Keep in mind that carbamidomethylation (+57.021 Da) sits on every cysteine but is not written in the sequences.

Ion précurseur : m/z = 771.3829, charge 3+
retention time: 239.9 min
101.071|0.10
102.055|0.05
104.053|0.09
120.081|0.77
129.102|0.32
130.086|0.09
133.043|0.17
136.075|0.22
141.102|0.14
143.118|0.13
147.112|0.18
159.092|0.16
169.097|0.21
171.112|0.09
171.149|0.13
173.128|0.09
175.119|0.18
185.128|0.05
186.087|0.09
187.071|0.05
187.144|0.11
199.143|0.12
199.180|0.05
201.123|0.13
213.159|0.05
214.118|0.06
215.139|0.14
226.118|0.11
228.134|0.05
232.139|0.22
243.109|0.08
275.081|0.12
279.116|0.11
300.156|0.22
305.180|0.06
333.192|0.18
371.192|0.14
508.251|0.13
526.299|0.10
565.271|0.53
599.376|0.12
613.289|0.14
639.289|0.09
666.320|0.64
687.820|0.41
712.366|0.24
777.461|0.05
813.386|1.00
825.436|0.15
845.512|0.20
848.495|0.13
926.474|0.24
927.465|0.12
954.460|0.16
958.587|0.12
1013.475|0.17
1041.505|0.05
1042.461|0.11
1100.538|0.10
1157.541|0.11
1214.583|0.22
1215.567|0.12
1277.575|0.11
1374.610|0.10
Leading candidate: ADLAQNVLLCGGSSLFTGFEGR (99%)
Mods: only the fixed ones | Theoretical neutral mass: 2311.1267 Da | Matched intensity: 59% | Source protein: Actin-like protein 9 (ACTL9, Q8TC94) | Residues: 332-353 | Organism: Homo sapiens | Residues the ladder does not order: A1-D2, Q5-N6, F19-E20
Ion assignments: y(1)+ at 175.119 | y(2)+ at 232.139 | y(4)+ at 508.251 | y(5)+ at 565.271 | y(6)+ at 666.320 | y(7)+ at 813.386 | y(8)+ at 926.474 | y(10)+ at 1100.538 | y(11)+ at 1157.541 | y(12)+ at 1214.583 | y(13)+ at 1374.610 | y(13)++ at 687.820 | b(2)+ at 187.071 | b(3)+ at 300.156 | b(4)+ at 371.192 | b(6)+ at 613.289 | b(7)+ at 712.366 | b(8)+ at 825.436 | int. SL-CO at 173.128 | int. LA at 185.128 | int. SL at 201.123 | int. VL at 213.159 | int. NV at 214.118 | int. QN at 243.109 | int. CGG at 275.081 | Imm-Q at 101.071 | Imm-E at 102.055 | Imm-F at 120.081 | Imm-C(cam) at 133.043

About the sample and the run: Organism(s): Homo sapiens. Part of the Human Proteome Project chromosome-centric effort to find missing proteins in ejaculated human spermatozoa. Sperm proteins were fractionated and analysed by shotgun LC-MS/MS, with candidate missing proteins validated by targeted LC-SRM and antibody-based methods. Sample details: material: ejaculated spermatozoa. Proteins were cut into peptides with trypsin. Ions fragmented via HCD.